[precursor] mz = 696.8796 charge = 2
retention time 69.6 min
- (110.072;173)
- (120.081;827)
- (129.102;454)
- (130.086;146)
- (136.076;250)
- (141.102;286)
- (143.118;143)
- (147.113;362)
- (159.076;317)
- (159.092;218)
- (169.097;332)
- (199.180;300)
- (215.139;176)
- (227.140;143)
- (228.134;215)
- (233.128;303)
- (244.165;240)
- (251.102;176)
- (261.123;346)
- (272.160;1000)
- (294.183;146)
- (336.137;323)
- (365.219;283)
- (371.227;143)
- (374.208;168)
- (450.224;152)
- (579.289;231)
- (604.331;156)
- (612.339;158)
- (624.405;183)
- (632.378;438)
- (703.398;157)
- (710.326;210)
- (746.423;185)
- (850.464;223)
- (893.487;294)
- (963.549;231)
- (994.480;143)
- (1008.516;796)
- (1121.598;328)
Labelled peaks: [(147.11, "y1+ +K"), (294.18, "y2+ +F"), (365.22, "y3+ +A"), (632.38, "y6+ +PAV"), (746.42, "y7+ +N"), (893.49, "y8+ +F"), (1008.52, "y9+ +D"), (1121.60, "y10+ +I"), (159.08, "b2+ +TG"), (272.16, "b3+ +L"), (129.10, "y1-H2O+"), (130.09, "y1-NH3+"), (244.17, "a3+"), (141.10, "int(PA-CO)"), (169.10, "int(PA)"), (120.08, "immonium F")]
Proposed sequence: TGLIDFNPAVAFK [almost certain]
Modified residues: none; Calculated monoisotopic mass: 1391.7449 Da; Matched intensity: 57%; Bond coverage: 9 of 12; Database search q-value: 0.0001; From protein: NTF2 domain-containing protein (PSYICH_LOCUS7055, A0A9P0G897); Neutral mass: 1391.745 Da; Stretches of unproven order: T1-G2, P8-V10

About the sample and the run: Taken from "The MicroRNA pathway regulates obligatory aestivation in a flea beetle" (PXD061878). The analysed material came from Psylliodes chrysocephalus. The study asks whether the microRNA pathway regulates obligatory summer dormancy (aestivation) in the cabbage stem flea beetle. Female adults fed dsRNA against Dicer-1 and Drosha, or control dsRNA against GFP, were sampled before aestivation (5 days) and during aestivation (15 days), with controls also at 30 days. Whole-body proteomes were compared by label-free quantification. Conditions of this sample: material: whole body, adult females (pool of 4). Proteins were digested with trypsin. Instrument: Q Exactive, HCD.